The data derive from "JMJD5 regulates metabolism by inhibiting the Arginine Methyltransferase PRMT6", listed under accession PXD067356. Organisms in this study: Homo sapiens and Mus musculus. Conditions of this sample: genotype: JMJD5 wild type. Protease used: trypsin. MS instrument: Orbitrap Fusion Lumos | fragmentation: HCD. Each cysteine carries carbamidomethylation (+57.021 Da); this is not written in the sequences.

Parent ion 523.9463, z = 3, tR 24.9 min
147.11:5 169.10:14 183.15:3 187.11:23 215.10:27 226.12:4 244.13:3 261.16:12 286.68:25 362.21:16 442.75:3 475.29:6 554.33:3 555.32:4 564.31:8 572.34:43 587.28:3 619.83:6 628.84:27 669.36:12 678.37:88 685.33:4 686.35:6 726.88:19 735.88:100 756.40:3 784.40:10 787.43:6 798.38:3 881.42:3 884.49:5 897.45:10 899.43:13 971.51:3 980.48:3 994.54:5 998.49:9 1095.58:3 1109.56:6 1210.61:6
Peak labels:
| m/z | ion |
|---|---|
| 147.11 | y1 |
| 261.16 | y2 |
| 362.21 | y3 |
| 475.29 | y4 |
| 572.34 | y5 |
| 286.68 | y5++ |
| 787.43 | y8 |
| 884.49 | y9 |
| 442.75 | y9++ |
| 971.51 | y10 |
| 564.31 | y11++ |
| 628.84 | y12++ |
| 678.37 | y13++ |
| 735.88 | y14++ |
| 215.10 | b2 |
| 686.35 | b6 |
| 897.45 | b9 |
| 998.49 | b10 |
| 244.13 | y2-NH3 |
| 554.33 | y5-H2O |
| 555.32 | y5-NH3 |
| 619.83 | y12-H2O++ |
| 669.36 | y13-H2O++ |
| 726.88 | y14-H2O++ |
| 980.48 | b10-H2O |
| 187.11 | a2 |
What it could be:
  VDVERSPGGTPLTNK 0.99
Formula: C66H112N20O24
Monoisotopic mass: 1568.8158 Da
Precursor error: +0.8 ppm
Cleavages seen: 13 of 14
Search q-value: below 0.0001
Source protein: Proline-rich protein 11 (PRR11, Q96HE9)
Species: Homo sapiens